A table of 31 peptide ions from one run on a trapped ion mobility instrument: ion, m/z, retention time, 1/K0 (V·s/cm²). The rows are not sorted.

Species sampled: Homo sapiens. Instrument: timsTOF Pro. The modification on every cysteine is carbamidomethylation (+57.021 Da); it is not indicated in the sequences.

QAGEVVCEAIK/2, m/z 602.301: 36.7 min, 1/K0 0.891
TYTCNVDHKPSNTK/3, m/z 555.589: 13.8 min, 1/K0 0.801
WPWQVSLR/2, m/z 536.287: 72.7 min, 1/K0 0.867
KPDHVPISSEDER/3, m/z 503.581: 20.3 min, 1/K0 0.771
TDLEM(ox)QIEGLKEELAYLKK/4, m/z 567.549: 83.3 min, 1/K0 0.822
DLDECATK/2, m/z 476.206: 19.1 min, 1/K0 0.796
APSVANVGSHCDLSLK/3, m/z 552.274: 42.7 min, 1/K0 0.839
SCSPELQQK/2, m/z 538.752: 17.1 min, 1/K0 0.866
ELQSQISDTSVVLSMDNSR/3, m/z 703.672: 66.1 min, 1/K0 0.967
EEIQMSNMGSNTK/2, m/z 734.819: 33.9 min, 1/K0 0.992
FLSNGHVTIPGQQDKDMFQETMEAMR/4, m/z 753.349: 72.3 min, 1/K0 0.870
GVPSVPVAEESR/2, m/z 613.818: 40.6 min, 1/K0 0.878
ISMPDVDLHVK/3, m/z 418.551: 56.3 min, 1/K0 0.755
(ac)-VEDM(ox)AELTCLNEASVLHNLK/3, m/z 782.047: 59.0 min, 1/K0 1.015
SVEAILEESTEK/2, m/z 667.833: 53.4 min, 1/K0 0.964
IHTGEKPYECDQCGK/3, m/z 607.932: 17.3 min, 1/K0 0.817
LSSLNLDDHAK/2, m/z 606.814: 31.9 min, 1/K0 0.934
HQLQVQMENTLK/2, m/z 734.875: 38.2 min, 1/K0 1.017
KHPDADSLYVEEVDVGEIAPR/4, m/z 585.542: 61.9 min, 1/K0 0.871
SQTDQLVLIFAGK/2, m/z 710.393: 78.6 min, 1/K0 0.977
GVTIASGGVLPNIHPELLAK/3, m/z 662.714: 75.1 min, 1/K0 0.975
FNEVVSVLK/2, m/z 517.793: 53.3 min, 1/K0 0.862
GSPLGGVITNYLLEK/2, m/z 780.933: 83.5 min, 1/K0 1.032
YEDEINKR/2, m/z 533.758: 14.8 min, 1/K0 0.853
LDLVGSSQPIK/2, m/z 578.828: 48.3 min, 1/K0 0.925
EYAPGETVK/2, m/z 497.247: 24.1 min, 1/K0 0.831
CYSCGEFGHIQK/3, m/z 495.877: 31.0 min, 1/K0 0.811
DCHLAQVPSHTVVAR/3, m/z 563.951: 34.1 min, 1/K0 0.839
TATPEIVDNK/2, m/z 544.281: 29.0 min, 1/K0 0.851
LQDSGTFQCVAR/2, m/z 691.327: 37.3 min, 1/K0 0.950
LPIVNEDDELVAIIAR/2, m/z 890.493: 93.5 min, 1/K0 1.098